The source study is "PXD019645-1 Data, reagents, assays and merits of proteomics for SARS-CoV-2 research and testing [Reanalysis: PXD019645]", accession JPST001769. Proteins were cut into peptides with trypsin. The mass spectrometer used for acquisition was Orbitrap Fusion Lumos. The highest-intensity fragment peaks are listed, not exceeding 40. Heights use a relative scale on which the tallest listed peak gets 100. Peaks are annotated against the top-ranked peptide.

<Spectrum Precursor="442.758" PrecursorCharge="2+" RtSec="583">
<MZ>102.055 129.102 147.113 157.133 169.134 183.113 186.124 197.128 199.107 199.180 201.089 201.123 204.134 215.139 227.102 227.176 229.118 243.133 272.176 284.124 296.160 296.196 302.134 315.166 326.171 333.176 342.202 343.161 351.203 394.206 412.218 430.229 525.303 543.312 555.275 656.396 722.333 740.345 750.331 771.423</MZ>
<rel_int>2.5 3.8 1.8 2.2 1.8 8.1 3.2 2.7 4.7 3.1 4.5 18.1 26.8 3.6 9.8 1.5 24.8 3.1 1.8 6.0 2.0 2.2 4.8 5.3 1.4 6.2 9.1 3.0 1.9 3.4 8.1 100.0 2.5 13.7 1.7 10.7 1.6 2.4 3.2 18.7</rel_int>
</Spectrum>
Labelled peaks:
147.113	y1 +K
204.134	y2 +G
333.176	y3 +E
430.229	y4 +P
543.312	y5 +L
656.396	y6 +L
771.423	y7 +D
229.118	b2 +ID
342.202	b3 +L
129.102	y1-H2O
186.124	y2-H2O
315.166	y3-H2O
412.218	y4-H2O
525.303	y5-H2O
201.123	a2
199.107	internal-PE-CO
199.180	internal-LL-CO
227.102	internal-PE
227.176	internal-LL
284.124	internal-PEG
102.055	immonium E
Shortlist:
#1 IDLLPEGK (confidence 99%)
Bonds covered: 7 of 7 | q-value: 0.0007 | Observed mass: 883.501 Da | Order not shown by the fragments: none